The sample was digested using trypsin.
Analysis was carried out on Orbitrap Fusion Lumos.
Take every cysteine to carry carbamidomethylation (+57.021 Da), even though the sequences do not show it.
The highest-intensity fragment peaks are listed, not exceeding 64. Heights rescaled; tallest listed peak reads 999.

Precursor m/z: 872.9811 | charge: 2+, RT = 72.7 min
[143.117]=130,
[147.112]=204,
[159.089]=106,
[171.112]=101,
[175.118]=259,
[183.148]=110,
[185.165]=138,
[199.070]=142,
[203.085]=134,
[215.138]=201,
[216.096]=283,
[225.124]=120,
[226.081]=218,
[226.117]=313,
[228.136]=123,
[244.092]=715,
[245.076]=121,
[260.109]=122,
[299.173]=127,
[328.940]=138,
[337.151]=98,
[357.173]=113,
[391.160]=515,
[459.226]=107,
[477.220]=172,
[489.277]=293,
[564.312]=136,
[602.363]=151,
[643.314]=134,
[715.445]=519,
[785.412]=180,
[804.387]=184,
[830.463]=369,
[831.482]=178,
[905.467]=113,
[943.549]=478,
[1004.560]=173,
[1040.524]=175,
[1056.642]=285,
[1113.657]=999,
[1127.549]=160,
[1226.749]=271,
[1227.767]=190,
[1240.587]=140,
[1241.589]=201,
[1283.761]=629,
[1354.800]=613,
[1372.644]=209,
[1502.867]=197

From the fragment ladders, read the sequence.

Precursor: m/z 872.9811; charge: 2+; neutral mass: 1743.948 Da.

y series | from C-terminus | start H2O + H+ (19.018):
y1 175.118: +156.100 = R
y(n) 489.277: +314.159 = a gap that could be K + W
y(n) 602.363: +113.086 = L/I
y(n) 715.445: +113.082 = L/I
y(n) 830.463: +115.018 = D
y(n) 943.549: +113.086 = L/I
y(n) 1056.642: +113.093 = L/I
y(n) 1113.657: +57.015 = G
y(n) 1226.749: +113.092 = L/I
y(n) 1283.761: +57.012 = G
y(n) 1354.800: +71.039 = A
Subtracting the last y ion from MH+: 390.15 = a gap that this step does not resolve

The b ladder begins at 1.007 (a proton) and is read from the N-terminus:
b2 244.092: +243.085 = a gap that could be D + Q, or E + N, or G + W
b3 391.160: +147.068 = F

Partial sequence: [243.085 Da]FAGLGLLDLL[314.159 Da]R. Each L may be isoleucine.

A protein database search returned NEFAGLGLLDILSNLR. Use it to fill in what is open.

243.085: NE, 243.086 by calculation
314.159: SNL, 314.159 by calculation
Whole peptide: calculated 1743.952 Da, measured 1743.948.

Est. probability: 0.99
Ions assigned:
1113.66 → y10
244.09 → b2
1283.76 → y12
1354.80 → y13
715.45 → y6
391.16 → b3
943.55 → y8
830.46 → y7
489.28 → y4
1056.64 → y9
216.10 → a2
1226.75 → y11
175.12 → y1
226.08 → b2-H2O
602.36 → y5
143.12 → int GL-CO
228.14 → int NL
171.11 → int GL